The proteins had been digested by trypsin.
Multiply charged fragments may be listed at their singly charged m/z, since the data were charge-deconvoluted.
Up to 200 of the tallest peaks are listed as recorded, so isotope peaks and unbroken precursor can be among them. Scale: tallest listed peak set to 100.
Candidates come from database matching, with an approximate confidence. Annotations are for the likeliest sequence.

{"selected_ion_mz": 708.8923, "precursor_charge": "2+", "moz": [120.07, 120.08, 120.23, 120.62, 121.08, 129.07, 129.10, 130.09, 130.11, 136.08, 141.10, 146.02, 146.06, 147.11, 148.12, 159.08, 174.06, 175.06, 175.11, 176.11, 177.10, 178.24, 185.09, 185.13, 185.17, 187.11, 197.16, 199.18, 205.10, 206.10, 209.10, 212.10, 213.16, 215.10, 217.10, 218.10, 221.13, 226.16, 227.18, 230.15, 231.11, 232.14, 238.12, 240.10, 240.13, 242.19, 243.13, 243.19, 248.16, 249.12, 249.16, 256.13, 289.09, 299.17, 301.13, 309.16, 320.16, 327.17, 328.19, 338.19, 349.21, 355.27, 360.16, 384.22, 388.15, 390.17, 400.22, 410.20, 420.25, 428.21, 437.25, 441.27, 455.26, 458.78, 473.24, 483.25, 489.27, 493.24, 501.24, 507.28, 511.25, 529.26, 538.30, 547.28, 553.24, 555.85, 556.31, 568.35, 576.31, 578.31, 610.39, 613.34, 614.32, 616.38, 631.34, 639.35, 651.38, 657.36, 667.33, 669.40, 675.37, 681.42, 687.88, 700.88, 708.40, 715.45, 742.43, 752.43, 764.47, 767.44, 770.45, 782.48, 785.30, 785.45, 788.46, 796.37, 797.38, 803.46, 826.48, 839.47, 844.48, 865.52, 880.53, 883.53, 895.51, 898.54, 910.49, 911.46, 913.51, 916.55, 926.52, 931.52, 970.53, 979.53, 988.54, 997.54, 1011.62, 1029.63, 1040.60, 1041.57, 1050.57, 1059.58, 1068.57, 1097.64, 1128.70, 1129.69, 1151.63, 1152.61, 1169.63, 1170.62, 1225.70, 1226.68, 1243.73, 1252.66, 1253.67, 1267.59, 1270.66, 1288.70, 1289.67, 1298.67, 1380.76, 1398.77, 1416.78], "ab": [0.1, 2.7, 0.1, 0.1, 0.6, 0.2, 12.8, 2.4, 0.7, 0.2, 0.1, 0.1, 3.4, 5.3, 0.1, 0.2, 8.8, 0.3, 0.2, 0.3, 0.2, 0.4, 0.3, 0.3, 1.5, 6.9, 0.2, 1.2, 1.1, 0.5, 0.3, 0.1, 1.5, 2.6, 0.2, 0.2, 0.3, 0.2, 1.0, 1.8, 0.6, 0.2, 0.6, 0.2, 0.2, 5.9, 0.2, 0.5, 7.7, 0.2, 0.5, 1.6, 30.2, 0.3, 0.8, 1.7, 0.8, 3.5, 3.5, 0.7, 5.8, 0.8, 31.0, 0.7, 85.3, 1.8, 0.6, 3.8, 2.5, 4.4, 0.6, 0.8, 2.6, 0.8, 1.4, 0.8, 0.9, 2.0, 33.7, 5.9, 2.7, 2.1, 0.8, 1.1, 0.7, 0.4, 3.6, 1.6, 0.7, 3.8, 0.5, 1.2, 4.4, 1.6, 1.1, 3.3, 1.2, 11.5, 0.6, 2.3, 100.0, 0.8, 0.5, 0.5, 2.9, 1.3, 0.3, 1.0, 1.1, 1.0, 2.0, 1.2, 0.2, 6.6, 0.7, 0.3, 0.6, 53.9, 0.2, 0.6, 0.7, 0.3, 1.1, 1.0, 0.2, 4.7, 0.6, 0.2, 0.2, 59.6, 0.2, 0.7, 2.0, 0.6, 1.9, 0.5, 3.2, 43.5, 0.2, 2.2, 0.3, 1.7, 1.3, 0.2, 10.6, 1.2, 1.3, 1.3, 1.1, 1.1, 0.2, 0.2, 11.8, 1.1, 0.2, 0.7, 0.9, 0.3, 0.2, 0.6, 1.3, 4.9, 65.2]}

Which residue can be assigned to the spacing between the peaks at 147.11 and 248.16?
The residue matching the gap of 101.05 is threonine (T), residue mass 101.05.

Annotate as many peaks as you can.
y1 +K 147.11; y2 +T 248.16; y3 +T 349.21; y4 +A 420.25; y5 +S 507.28; y6 +A 578.31; y7 +P 675.37; y7^2+ 338.19; y8 +K 803.46; y9 +L 916.55; y9^2+ 458.78; y10 +I 1029.63; y11 +V 1128.70; y12 +D 1243.73; b1 +[Acetyl]-M 174.06; b2 +D 289.09; b3 +V 388.15; b4 +I 501.24; b5 +L 614.32; b6 +K 742.43; b7 +P 839.47; b9 +AS 997.54; b10 +A 1068.57; b11 +T 1169.63; b12 +T 1270.66; y1-18 129.10; y1-17 130.09; y2-18 230.15; y5-18 489.27; y7-18 657.36; y8-18 785.45; y9-18 898.54; y10-18 1011.62; y11-18^2+ 555.85; b9-18 979.53; b10-18 1050.57; b11-18 1151.63; b11-17 1152.61; b11-18^2+ 576.31; b12-18 1252.66; a1 146.06; a3 360.16; a4 473.24; parent 1416.78; internal AS 159.08; internal VI-28 185.17; internal DV-28 187.11; internal IL-28 199.18; internal VI 213.16; internal DV 215.10; internal KP 226.16; internal IL 227.18; internal PAS-18 238.12; internal LK 242.19; internal PAS 256.13; internal PASA 327.17; internal DVI 328.19; internal ILK 355.27; internal KPAS 384.22; internal PASAT 428.21; internal DVIL 441.27; internal PASATT 529.26; y1-18 isotope 130.11; y1 isotope 148.12; b1 isotope 175.06; internal LK isotope 243.19; y2 isotope 249.16; b12-18 isotope 1253.67

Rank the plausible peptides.
1) [Acetyl]-MDVILKPASATTK, probability 0.99